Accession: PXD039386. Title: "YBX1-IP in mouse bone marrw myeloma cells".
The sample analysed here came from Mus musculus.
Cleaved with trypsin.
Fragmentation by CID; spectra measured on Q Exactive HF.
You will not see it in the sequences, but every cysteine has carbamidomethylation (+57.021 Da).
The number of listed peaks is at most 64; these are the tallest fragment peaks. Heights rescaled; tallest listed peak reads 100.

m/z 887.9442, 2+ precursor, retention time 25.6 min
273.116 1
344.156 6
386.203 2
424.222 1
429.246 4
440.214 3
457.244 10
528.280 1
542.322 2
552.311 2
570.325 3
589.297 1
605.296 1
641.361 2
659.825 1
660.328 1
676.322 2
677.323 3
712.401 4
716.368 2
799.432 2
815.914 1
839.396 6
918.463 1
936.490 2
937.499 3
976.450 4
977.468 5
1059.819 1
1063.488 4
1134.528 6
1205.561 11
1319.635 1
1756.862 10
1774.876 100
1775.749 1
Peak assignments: 605.296 [y5], 676.322 [y6 +A], 839.396 [y7 +Y], 976.450 [y8 +H], 1063.488 [y9 +S], 1134.528 [y10 +A], 1205.561 [y11 +A], 659.825 [y12^2 +L], 716.368 [y13^2 +L], 815.914 [y15^2 +QA], 273.116 [b3 +SGQ], 344.156 [b4 +A], 457.244 [b5 +L], 570.325 [b6 +L], 641.361 [b7 +A], 712.401 [b8 +A], 799.432 [b9 +S], 936.490 [b10 +H], 386.203 [y3-17], 440.214 [b5-17], 552.311 [b6-18], 918.463 [b10-18], 429.246 [a5], 1774.876 [p], 660.328 [y12^2+i]
Proposed peptide: SGQALLAASHYASDEVR [0.99]
Mods: none; Molecular formula: C75H119N23O27; Calculated mass: 1773.8646 Da; Precursor error: +5.2 ppm; Intensity explained: 86%; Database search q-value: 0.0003; Taxon: Mus musculus; Observed mass: 1773.874 Da